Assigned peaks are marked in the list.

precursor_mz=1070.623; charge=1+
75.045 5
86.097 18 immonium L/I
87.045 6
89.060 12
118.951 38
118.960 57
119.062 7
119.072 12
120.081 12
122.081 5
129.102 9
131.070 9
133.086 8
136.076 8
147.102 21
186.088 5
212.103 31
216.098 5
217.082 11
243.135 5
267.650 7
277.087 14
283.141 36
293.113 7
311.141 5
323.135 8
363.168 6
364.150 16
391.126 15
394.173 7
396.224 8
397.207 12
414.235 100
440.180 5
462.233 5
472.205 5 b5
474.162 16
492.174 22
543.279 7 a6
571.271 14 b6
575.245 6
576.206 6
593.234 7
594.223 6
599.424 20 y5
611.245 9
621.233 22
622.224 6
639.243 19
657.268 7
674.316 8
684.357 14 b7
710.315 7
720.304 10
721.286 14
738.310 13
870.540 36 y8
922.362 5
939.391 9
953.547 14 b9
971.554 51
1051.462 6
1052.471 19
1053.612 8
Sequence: AEAAEVILRV
Assignment confidence: 0.90
Other contenders: -
Modifications: none
Chemical formula: C47H83N13O15
Monoisotopic mass: 1069.6132 Da
Bond coverage: 5 of 9
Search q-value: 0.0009
Taxon: Homo sapiens
Residues the ladder does not order: A1-E2, A3-E5, L8-R9
Probably co-isolated: M[Oxidation]ENTFVNSL [z=1] - b2 277.09, b3 391.13, b4 492.17, b5 639.24, b6 738.31, b8 939.39

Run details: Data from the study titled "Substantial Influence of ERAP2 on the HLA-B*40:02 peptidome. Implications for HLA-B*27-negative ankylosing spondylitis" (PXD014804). The sample under study is from Homo sapiens. Experimental condition: strain: HMy2.C1R transfected with HLA-B*40:02; material: B lymphoblastoid cells; extract: HLA class I-bound peptides (W6/32 immunoaffinity, acid elution). The experiment did not involve protease digestion of the sample. Acquired on Q Exactive with HCD.